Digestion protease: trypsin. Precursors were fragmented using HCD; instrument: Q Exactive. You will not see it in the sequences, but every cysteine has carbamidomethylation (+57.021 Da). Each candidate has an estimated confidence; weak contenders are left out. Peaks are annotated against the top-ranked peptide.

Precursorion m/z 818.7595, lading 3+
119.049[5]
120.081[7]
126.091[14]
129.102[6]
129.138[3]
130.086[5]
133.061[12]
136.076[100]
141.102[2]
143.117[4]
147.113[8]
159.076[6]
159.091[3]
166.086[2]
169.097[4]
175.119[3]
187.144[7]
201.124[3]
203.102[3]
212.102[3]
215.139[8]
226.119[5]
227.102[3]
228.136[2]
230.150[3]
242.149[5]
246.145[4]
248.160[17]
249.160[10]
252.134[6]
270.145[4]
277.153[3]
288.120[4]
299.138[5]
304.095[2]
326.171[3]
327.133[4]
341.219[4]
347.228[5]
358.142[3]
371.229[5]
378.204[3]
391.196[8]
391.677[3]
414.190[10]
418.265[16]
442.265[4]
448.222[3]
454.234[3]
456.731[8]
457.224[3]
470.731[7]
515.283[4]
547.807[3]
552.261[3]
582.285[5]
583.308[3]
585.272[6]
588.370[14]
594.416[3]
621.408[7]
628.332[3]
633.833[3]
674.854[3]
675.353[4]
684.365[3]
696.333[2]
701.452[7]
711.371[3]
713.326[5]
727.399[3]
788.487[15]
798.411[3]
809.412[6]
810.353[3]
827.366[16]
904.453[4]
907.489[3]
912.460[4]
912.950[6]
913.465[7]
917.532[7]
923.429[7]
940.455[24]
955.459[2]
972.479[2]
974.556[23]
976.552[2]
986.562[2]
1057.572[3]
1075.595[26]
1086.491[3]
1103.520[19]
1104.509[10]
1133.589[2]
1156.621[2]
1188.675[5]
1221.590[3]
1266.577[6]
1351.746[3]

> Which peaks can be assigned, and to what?
y1 +K (147.113), y2 +T (248.160), y3 +V (347.228), y4 +A (418.265), y5 +K[+42.0106] (588.370), y6 +L (701.452), y7 +S (788.487), y8 +E (917.532), y9 +G (974.556), y10 +T (1075.595), y11 +I (1188.675), y12 +Y (1351.746), b3 +MPE (358.142), b5 +VQ (585.272), b6 +Q (713.326), b7 +N (827.366), b8 +I (940.455), b9 +Y (1103.520), b10 +Y (1266.577), y1-18 (129.102), y1-17 (130.086), y2-18 (230.150), y4-17(2+) (201.124), b8-17 (923.429), b9-17 (1086.491), a8 (912.460), int TG (159.076), int IT-28 (187.144), int IT (215.139), int PE (227.102), int VQ (228.136), int K[+42.0106]A (242.149), int IY-28 (249.160), int IY (277.153), int TGE (288.120), int YY-28 (299.138), int PEV (326.171), int YY (327.133), int K[+42.0106]AV (341.219), int SLK[+42.0106] (371.229), int YIT (378.204), int NIY (391.196), int SLK[+42.0106]A (442.265), int PEVQQ (582.285), int PEVQQN (696.333), imm(K(ac)-17) (126.091), imm(Y) (136.076), imm(K(ac)) (143.117)

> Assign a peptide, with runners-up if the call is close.
MPEVQQNIYYITGESLK[+42.0106]AVTK (90%)

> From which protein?
Histidine kinase/HSP90-like ATPase domain-containing protein (BJF96_g10073, A0AA44W839), residues 458 to 478 (shared; other genes: 1).

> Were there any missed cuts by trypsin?
Zero.